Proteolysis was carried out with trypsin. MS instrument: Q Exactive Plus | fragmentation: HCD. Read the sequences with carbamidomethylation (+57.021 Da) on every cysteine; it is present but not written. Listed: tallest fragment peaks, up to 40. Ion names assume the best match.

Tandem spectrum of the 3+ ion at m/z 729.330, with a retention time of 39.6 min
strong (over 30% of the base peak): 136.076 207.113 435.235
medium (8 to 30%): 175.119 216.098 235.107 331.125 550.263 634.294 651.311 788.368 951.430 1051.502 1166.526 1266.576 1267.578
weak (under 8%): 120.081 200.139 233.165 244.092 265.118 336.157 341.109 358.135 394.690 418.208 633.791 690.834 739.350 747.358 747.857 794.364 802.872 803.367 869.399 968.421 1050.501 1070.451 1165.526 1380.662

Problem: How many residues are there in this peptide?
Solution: Its length is 18 residues.

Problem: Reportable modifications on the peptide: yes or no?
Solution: No, there is none to report.

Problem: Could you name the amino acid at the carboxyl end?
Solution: That is arginine (R).

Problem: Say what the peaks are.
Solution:
- 175.119: y1 +R
- 435.235: y3 +PY
- 550.263: y4 +D
- 651.311: y5 +T
- 788.368: y6 +H
- 394.690: y6 2+
- 951.430: y7 +Y
- 1050.501: y8 +V
- 1165.526: y9 +D
- 1266.576: y10 +T
- 633.791: y10 2+
- 747.358: y12 2+ +NL
- 235.107: b2 +AY
- 336.157: b3 +T
- 418.208: y3-NH3
- 802.872: y13-NH3 2+
- 207.113: a2
- 216.098: internal TN
- 244.092: internal DQ
- 265.118: internal YT
- 331.125: internal TND
- 358.135: internal NDQ
- 136.076: Imm-Y
- 747.857: y12 2+ isotope
- 803.367: y13-NH3 2+ isotope
- 1051.502: y8 isotope
- 1166.526: y9 isotope

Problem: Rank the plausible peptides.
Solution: AYTNDQNLTDVYHTDPYR [near certain]

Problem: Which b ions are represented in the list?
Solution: b2 and b3.

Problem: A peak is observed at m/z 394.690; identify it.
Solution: m/z 394.690 = y6 2+; the last 6 residues (HTDPYR), charge 2+.